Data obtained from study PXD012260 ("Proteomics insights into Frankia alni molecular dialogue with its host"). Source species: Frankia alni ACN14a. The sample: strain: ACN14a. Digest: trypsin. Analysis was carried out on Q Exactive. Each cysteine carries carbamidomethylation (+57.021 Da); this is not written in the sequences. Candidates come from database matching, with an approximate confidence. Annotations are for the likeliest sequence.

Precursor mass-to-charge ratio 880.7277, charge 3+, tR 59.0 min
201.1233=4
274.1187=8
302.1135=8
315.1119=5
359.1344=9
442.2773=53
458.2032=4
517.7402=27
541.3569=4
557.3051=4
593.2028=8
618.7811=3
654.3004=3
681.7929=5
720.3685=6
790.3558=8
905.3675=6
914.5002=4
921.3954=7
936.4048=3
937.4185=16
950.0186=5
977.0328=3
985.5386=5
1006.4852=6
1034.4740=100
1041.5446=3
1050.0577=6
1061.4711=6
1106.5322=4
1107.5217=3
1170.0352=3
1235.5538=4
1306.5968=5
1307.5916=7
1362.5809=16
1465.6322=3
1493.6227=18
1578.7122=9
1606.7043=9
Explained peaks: a2 = 274.1187 | b2 = 302.1135 | internal PGC = 315.1119 | b3 = 359.1344 | y4 = 442.2773 | b4 = 458.2032 | y9++ = 517.7402 | y5 = 557.3051 | internal PGCYD = 593.2028 | b11++ = 681.7929 | y6 = 720.3685 | internal PMRFEE = 790.3558 | y8 = 937.4185 | y9 = 1034.4740 | y20++ = 1170.0352 | b11 = 1362.5809 | a12 = 1465.6322 | b12 = 1493.6227 | a13 = 1578.7122 | b13 = 1606.7043
Leading candidate: DWGVDPMRFEEMIPGCYDPVAR
Assignment confidence: probable
Chemical formula: C116H170N30O35S3
Error: +0.2 ppm
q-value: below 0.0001
From protein: Amidohydrolase-related domain-containing protein (FRAAL3131, Q0RL30)
Species: Frankia alni
Observed mass: 2639.161 Da